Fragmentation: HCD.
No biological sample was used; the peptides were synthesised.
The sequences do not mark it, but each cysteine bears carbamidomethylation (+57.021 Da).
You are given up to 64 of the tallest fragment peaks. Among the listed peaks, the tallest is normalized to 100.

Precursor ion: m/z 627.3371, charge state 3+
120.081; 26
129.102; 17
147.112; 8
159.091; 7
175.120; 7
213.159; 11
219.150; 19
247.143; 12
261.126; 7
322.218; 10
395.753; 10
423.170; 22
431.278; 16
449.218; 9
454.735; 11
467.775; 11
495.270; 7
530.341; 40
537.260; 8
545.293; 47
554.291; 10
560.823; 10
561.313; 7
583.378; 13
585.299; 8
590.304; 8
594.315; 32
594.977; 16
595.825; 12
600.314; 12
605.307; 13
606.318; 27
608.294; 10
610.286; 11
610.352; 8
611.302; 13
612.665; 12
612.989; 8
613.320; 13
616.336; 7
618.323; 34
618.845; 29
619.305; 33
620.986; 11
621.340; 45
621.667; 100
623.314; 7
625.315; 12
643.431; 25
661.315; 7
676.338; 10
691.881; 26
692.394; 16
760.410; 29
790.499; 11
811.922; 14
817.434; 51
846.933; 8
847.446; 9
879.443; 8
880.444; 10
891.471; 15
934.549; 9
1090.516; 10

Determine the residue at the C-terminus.
Residue: lysine (K).

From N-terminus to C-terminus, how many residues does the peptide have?
Residue count: 15.

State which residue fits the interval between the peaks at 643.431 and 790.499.
Gap of 147.068 observed, consistent with residue mass 147.068 for phenylalanine (F).

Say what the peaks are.
147.112  y(1)
431.278  y(3)
530.341  y(4)
643.431  y(5)
322.218  y(5)++
790.499  y(6)
395.753  y(6)++
934.549  y(8)
467.775  y(8)++
560.823  y(9)++
610.352  y(10)++
691.881  y(11)++
760.410  y(12)++
817.434  y(13)++
545.293  y(13)+++
594.315  y(14)+++
247.143  b(2)
661.315  b(5)
1090.516  b(9)
619.305  b(10)++
129.102  y(1)-H2O
610.286  b(10)-H2O++
219.150  a(2)
621.340  parent-H2O+++
621.667  parent-NH3+++
213.159  LV internal
449.218  YVW internal
120.081  Imm-F
159.091  Imm-W

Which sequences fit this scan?
VFNHYVWGSFLVQRK
Chance of being right: 0.99